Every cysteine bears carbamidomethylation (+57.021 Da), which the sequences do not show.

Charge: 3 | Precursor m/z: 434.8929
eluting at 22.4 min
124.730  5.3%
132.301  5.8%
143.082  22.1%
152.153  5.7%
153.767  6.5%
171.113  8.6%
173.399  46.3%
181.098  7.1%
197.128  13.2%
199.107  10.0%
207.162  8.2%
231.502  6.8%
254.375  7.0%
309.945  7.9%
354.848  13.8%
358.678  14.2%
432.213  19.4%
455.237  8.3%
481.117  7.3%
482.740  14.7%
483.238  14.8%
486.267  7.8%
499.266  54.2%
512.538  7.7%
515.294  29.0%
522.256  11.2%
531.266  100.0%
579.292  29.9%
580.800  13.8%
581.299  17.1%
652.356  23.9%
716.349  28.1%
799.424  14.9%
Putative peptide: AAVPTFHGTVM[+15.9949]R (prob. 99%)
Modified residues: oxidation on M11
Chemical formula: C57H91N17O16S
Calculated mass: 1301.6550 Da
Precursor mass error: +1.4 ppm
Intensity explained: 76%
Cleavages seen: 6 of 11
Protein match: Leucine-binding protein domain-containing protein (FEAC_01550, A0A0D8FY18)
Residues: 263-274
Taxon: Ferrimicrobium acidiphilum
Ions assigned: 531.266 [y9²⁺], 499.266 [y9-CH4SO²⁺], 579.292 [y5], 515.294 [y5-CH4SO], 716.349 [y6], 652.356 [y6-CH4SO], 143.082 [b2], 432.213 [y7²⁺], 581.299 [y10²⁺ M+1], 799.424 [y7-CH4SO], 483.238 [internal PTFH], 482.740 [y8²⁺], 358.678 [y6²⁺], 580.800 [y10²⁺], 197.128 [internal VP], 522.256 [y9-H2O²⁺], 199.107 [internal PT], 171.113 [internal AV], 181.098 [internal PT-H2O]

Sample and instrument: Sample species: Ferrimicrobium acidiphilum DSM 19497. Recorded for this sample: run type: fraction series; strain: DSM 19497; material: cells; fraction: basic reverse phase fraction 08. Digestion of the proteins employed trypsin. The peptide ions were fragmented by HCD; the mass spectrometer was Orbitrap Fusion.